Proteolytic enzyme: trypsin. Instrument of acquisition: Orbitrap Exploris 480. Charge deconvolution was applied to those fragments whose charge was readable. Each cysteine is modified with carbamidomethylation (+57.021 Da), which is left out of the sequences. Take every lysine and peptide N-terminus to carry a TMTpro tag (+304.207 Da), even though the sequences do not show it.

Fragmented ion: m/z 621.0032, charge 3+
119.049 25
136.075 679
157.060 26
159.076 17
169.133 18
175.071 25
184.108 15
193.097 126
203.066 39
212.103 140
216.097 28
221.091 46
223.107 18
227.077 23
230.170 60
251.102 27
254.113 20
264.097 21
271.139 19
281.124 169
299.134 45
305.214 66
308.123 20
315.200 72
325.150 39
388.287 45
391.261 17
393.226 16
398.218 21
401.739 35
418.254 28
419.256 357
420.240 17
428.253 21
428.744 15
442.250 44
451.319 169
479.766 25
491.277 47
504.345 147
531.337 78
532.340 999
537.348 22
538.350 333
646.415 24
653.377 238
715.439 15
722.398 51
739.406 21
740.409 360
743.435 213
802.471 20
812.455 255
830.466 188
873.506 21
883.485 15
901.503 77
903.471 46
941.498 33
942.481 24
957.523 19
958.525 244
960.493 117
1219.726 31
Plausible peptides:
- NLPNSAGYSDSK [confident, 99%]
PTMs: only the fixed ones
Calculated mass: 1859.9874 Da
Precursor error: +0.2 ppm
Intensity explained: 87%
Precursor neutral mass: 1859.988 Da
Fragment annotation: 136.08 (Imm-Y); 159.08 (int(SA)); 175.07 (int(SD-28)); 184.11 (int(PN-28)); 193.10 (int(GY-28)); 203.07 (int(SD)); 212.10 (int(PN)); 216.10 (int(SAG)); 221.09 (int(GY)); 223.11 (int(YS-28)); 251.10 (int(YS)); 281.12 (int(PNS-18)); 299.13 (int(PNS)); 305.21 (cleaved tag); 308.12 (int(GYS)); 391.26 (a1); 419.26 (b1); 451.32 (y1); 504.35 (a2); 532.34 (b2); 538.35 (y2); 653.38 (y3); 715.44 (a4); 722.40 (y4-18); 740.41 (y4); 743.44 (b4); 802.47 (a5); 812.46 (b5-18); 830.47 (b5); 873.51 (a6); 883.49 (b6-18); 901.50 (b6); 903.47 (y5); 941.50 (b7-17); 942.48 (y6-18); 958.53 (b7); 960.49 (y6)